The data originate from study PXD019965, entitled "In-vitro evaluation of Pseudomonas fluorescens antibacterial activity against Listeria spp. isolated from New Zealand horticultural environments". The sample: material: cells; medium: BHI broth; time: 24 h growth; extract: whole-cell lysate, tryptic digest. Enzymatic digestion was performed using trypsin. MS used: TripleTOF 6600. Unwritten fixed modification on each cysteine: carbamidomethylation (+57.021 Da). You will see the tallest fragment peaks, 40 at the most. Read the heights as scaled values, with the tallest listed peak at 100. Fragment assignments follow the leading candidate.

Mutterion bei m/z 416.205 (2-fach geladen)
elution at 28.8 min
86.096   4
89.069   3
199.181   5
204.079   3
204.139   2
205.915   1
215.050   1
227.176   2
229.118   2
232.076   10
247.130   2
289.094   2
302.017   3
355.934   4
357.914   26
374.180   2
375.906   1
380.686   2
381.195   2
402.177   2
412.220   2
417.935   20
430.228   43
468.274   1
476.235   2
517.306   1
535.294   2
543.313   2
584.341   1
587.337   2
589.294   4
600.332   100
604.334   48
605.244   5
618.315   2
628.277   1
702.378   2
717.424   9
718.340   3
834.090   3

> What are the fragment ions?
430.228 (y4); 543.313 (y5); 600.332 (y6); 380.686 (y7++); 232.076 (b2); 289.094 (b3); 402.177 (b4); 628.277 (b6); 412.220 (y4-H2O); 204.079 (a2); 86.096 (imm(L/I))

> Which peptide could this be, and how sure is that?
  ACGLPEGK - firm, 99%

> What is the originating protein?
Aconitate hydratase B (VC34_24590, A0A0F4T168), residues 392 to 399 (shared; other genes: 6).

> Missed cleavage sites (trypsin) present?
None present.

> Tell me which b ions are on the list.
b2, b3, b4 and b6.

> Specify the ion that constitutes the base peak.
The peak at m/z 600.332 belongs to y6, i.e. the last 6 residues (GLPEGK), charge 1+.